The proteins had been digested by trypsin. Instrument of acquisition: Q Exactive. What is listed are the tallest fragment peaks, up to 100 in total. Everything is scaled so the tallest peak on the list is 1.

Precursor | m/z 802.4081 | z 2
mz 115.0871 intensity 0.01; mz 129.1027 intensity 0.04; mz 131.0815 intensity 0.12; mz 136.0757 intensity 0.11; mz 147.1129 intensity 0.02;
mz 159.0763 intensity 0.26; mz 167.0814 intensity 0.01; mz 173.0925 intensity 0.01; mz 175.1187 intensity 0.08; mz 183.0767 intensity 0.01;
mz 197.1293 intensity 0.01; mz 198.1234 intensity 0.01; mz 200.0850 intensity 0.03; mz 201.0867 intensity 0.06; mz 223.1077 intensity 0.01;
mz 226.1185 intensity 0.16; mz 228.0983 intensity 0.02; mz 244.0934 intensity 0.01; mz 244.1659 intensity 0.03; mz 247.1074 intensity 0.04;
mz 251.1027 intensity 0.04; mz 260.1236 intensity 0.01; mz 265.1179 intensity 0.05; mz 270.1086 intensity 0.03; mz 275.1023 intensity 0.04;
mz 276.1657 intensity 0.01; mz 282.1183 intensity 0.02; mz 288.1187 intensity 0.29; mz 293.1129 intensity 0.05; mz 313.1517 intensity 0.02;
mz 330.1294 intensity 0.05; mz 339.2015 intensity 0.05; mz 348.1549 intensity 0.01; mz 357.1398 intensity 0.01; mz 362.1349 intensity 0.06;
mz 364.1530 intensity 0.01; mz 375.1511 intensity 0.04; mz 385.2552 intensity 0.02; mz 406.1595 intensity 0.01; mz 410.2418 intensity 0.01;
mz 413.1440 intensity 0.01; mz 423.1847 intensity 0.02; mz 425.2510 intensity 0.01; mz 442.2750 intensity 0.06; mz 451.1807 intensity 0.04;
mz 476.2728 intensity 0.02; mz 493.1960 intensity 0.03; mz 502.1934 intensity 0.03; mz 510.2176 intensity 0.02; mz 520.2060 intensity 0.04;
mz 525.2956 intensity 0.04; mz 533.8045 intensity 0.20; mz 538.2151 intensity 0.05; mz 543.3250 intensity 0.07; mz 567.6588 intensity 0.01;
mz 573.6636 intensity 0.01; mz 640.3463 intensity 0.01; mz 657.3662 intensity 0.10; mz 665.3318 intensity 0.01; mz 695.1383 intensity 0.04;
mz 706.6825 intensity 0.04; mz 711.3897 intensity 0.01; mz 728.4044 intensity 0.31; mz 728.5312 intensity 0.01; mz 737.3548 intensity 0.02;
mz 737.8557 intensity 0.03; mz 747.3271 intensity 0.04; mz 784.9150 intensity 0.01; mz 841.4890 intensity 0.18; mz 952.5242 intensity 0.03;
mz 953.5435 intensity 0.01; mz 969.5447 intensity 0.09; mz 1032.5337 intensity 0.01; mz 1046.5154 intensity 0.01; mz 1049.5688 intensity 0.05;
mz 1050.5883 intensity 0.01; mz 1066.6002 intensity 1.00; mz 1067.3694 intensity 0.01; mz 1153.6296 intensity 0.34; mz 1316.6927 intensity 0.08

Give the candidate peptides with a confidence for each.
TADYSPQIANTGPIR, probability 0.99

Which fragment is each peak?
{"y1": 175.1187, "y3": 385.2552, "y4": 442.2750, "y5": 543.3250, "y6": 657.3662, "y7": 728.4044, "y8": 841.4890, "y9": 969.5447, "y10": 1066.6002, "y10++": 533.8045, "y11": 1153.6296, "y12": 1316.6927, "b2": 173.0925, "b3": 288.1187, "b4": 451.1807, "b5": 538.2151, "y4-NH3": 425.2510, "y6-NH3": 640.3463, "y9-NH3": 952.5242, "y9-H2O++": 476.2728, "y10-NH3": 1049.5688, "y10-NH3++": 525.2956, "b3-H2O": 270.1086, "b5-H2O": 520.2060, "a3": 260.1236, "a4": 423.1847, "a5": 510.2176, "internal TG-CO": 131.0815, "internal TG": 159.0763, "internal PQ-CO": 198.1234, "internal YS-CO": 223.1077, "internal PQ": 226.1185, "internal YS": 251.1027, "internal SPQ": 313.1517, "internal PQI": 339.2015, "internal YSP": 348.1549, "internal PQIA": 410.2418, "Y immonium": 136.0757}

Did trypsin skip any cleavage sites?
None were missed.

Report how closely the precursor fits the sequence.
The error is +0.9 ppm relative to the theoretical m/z of 802.4074.